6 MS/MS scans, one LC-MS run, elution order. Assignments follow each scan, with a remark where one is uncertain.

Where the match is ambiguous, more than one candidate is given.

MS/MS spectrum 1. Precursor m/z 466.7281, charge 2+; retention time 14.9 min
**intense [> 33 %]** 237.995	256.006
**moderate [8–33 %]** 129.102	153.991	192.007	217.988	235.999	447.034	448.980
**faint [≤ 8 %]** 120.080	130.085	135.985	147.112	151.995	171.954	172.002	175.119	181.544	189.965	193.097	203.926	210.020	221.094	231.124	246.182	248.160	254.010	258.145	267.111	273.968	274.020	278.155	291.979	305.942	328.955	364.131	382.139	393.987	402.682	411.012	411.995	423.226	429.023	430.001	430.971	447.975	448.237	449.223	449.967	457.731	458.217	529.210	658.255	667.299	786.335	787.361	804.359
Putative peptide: KHEDFEK
Match confidence: 90%
Share of listed intensity explained: 11%; Bond coverage: 4 of 6; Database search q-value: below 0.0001; Residues the ladder does not order: E3-D4, F5-E6
Annotation:
129.102,y1-H2O
147.112,y1
804.359,y6
402.682,y6 2+
130.085,y1-NH3
667.299,y5
120.080,imm F
457.731,parent-H2O 2+
458.217,parent-NH3 2+
423.226,y3
258.145,y2-H2O
786.335,b6

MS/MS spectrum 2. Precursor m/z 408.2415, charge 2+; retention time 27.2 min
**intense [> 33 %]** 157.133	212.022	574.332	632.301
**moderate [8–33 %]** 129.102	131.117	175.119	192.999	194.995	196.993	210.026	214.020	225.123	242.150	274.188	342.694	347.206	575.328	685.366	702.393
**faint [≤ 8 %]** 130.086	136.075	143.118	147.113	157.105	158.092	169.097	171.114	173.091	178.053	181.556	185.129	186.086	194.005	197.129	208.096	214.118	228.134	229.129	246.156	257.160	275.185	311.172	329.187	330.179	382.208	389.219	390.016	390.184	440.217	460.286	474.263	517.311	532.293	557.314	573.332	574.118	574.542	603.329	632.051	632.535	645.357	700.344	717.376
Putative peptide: LQGGLTAR
Match confidence: 99%
Share of listed intensity explained: 36%; Bond coverage: 7 of 7; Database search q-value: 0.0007; Residues the ladder does not order: none
Annotation:
574.332,y6
175.119,y1
685.366,y7-NH3
342.694,y7-H2O 2+
702.393,y7
347.206,y3
242.150,b2
225.123,b2-NH3
158.092,y1-NH3
517.311,y5
229.129,y2-NH3
246.156,y2
330.179,y3-NH3
228.134,internal-GGL
557.314,y6-NH3
460.286,y4

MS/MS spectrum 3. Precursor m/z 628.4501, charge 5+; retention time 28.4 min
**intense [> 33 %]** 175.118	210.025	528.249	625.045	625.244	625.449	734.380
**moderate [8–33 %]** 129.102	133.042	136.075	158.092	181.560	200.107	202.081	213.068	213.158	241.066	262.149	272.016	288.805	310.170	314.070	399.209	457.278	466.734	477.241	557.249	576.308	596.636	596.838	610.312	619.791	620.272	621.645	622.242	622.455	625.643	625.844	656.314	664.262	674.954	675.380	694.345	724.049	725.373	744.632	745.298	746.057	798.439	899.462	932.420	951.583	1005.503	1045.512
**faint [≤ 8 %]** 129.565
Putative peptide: C(+57.02)PNNMQYHEC(+57.02)RSPC(+57.02)ADTC(+57.02)SNQEHSR
Match confidence: 60%
Close rivals: another sequence or form [40%]
Annotation:
625.244,parent-NH3 5+ M+1
175.118,y1
528.249,y4
625.045,parent-NH3 5+
625.449,parent-NH3 5+ M+2
399.209,y3
133.042,a1
136.075,imm Y
656.314,y5
262.149,y2
200.107,y3 2+
158.092,y1-NH3

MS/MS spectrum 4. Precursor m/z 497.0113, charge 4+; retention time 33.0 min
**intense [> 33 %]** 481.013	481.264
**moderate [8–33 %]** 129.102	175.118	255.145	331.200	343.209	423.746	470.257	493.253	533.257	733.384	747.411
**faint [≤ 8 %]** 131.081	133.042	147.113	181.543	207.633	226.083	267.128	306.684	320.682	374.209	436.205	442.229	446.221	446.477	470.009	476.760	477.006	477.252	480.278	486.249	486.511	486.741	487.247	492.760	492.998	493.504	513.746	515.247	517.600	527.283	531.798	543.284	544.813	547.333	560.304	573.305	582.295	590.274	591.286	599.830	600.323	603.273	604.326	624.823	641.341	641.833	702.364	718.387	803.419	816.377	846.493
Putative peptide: TRRPEM(+15.99)LLRPESC(+57.02)PAR
Match confidence: 90%
Share of listed intensity explained: 50%; Bond coverage: 9 of 15; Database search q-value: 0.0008; Residues the ladder does not order: T1-R3, P4-E5, P10-E11, S12-C13, P14-A15
Annotation:
481.264,parent-CH4SO 4+ M+1
481.013,parent-CH4SO 4+
175.118,y1
343.209,y3
733.384,b12-NH3 2+
816.377,y7
543.284,y9 2+
492.760,parent-NH3 4+
590.274,y5
599.830,y10 2+
133.042,imm C(cam)
442.229,b7-NH3 2+
486.741,y8 2+
207.633,b3 2+
320.682,b5 2+

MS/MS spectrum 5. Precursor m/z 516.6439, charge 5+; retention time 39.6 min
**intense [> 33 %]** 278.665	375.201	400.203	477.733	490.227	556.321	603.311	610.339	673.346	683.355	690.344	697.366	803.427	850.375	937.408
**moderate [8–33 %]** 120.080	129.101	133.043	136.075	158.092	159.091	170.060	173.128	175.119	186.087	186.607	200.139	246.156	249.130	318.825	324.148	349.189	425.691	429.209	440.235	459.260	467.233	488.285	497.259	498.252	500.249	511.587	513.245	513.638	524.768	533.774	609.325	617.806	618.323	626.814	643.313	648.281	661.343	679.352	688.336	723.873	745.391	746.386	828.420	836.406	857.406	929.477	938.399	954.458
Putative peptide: WQGHEGDIDKGAPYAPC(+57.02)SGIHQR
Match confidence: 90%
Share of listed intensity explained: 25%; Bond coverage: 8 of 22; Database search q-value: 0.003; Residues the ladder does not order: W1-A12, P13-Y14, G19-I20, H21-Q22
Annotation:
610.339,y5
477.733,y8 2+
697.366,y6
175.119,y1
158.092,y1-NH3
159.091,imm W
857.406,y7
513.245,y9 2+
679.352,y6-H2O
136.075,imm Y
429.209,y7 2+
954.458,y8
643.313,y11 2+
440.235,y3
133.043,imm C(cam)
349.189,y6 2+
318.825,y8 3+

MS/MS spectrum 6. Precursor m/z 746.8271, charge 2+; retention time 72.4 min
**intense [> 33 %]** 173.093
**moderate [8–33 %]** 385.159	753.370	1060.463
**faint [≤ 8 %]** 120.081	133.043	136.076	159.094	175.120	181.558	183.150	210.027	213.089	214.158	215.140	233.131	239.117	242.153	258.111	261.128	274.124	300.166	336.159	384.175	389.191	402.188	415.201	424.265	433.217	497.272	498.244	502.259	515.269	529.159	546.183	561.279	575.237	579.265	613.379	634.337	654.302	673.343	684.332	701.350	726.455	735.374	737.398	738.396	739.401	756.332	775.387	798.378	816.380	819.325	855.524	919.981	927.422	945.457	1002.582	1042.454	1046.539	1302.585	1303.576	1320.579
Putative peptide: QLC(+57.02)LWDEDPYPG
Match confidence: 99%
Share of listed intensity explained: 68%; Bond coverage: 8 of 11; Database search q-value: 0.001; Residues the ladder does not order: Q1-L2, E7-D8, P11-G12
Annotation:
173.093,y2
385.159,b3-NH3
1060.463,b8
402.188,b3
1320.579,b10
1042.454,b8-H2O
136.076,imm Y
233.131,internal-PY-CO
684.332,b5-NH3
515.269,b4
498.244,b4-NH3
701.350,b5
274.124,internal-LC(+57.02)
133.043,imm C(cam)
384.175,b3-H2O
159.094,imm W
433.217,y4
242.153,b2
336.159,y3
261.128,internal-PY
798.378,b6-H2O
214.158,a2
816.380,b6
927.422,b7-H2O
213.089,internal-DP
415.201,y4-H2O
575.237,internal-C(+57.02)LWD

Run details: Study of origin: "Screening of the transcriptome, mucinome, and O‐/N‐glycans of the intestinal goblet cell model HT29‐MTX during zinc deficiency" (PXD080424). The sample comes from Homo sapiens. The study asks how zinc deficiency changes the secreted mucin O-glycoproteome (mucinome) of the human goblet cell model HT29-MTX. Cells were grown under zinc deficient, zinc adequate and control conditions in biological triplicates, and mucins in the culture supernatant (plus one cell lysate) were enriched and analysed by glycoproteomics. Digestion was done with trypsin. Fragmentation by HCD; spectra measured on Orbitrap Eclipse.